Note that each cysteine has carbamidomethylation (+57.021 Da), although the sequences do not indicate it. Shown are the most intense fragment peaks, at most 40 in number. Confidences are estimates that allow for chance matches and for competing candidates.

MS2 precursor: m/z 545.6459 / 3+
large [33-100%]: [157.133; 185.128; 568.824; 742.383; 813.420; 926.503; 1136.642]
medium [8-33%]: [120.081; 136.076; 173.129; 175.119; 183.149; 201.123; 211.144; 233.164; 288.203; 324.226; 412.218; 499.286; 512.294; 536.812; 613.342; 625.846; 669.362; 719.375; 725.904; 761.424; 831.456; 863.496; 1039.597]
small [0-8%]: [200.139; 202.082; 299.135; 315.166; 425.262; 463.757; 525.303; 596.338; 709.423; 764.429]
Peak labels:
y7 813.420
y10++ 568.824
y8 926.503
a2 157.133
b2 185.128
y10 1136.642
y6 742.383
y12++ 669.362
y5 613.342
internal PL 211.144
y11++ 625.846
y13++ 725.904
internal PL-CO 183.149
y1 175.119
internal IS-CO 173.129
y14++ 761.424
y4 512.294
y9 1039.597
internal IS 201.123
b5 499.286
y2 288.203
internal ISNP 412.218
internal PLL 324.226
internal SNP 299.135
internal SN 202.082
y3 425.262
b6 596.338
y8++ 463.757
internal ISN 315.166
b7 709.423
Peptide candidates:
1) IAISNPLLAETSHLR: 99%
Chemical formula: C72H123N21O22
Theoretical neutral mass: 1633.9152 Da
Intensity explained: 87%
Stretches of unproven order: none

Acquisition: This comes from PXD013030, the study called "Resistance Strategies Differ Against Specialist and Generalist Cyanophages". The sample: organism: Synechococcus; treatment: uninfected. The protease here was trypsin. Acquisition details: instrument Q Exactive, fragmentation HCD.